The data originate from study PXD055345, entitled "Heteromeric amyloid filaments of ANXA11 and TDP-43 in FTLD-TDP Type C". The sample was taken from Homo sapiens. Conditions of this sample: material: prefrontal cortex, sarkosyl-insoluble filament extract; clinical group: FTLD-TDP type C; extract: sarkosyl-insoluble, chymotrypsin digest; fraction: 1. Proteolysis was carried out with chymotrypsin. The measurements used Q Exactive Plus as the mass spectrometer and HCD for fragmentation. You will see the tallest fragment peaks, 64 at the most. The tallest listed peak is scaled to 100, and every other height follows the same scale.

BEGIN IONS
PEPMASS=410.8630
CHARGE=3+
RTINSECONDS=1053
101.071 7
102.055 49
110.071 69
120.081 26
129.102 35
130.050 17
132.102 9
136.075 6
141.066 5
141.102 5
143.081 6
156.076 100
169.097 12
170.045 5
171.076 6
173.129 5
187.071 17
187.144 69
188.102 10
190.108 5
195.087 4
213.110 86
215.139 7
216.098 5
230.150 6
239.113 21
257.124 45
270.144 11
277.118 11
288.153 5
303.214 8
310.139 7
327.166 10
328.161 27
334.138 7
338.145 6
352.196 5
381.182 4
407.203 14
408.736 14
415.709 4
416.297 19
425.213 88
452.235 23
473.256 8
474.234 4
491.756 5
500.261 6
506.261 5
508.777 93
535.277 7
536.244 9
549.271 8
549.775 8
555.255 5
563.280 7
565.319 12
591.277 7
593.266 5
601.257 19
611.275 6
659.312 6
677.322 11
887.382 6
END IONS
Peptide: NTKFEGEPATH (0.99)
Modifications: none | Formula: C53H79N15O19 | Precursor error: -0.4 ppm | Intensity explained: 59% | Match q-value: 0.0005 | Organism: Homo sapiens | Precursor neutral mass: 1229.567 Da
Explained peaks: 102.055 (E immonium) | 110.071 (H immonium) | 120.081 (F immonium) | 141.102 (internal PA-CO) | 156.076 (y1) | 169.097 (internal PA) | 187.071 (internal EG) | 188.102 (a2) | 213.110 (y4^2) | 216.098 (b2) | 230.150 (internal TK) | 239.113 (y2-H2O) | 257.124 (y2) | 270.144 (internal PAT) | 277.118 (internal FE) | 327.166 (b3-NH3) | 328.161 (y3) | 334.138 (internal FEG) | 407.203 (y4-H2O) | 425.213 (y4) | 474.234 (b4-NH3) | 506.261 (internal TKFE) | 536.244 (y5-H2O) | 593.266 (y6-H2O) | 611.275 (y6) | 659.312 (b6-H2O) | 677.322 (b6) | 887.382 (y8)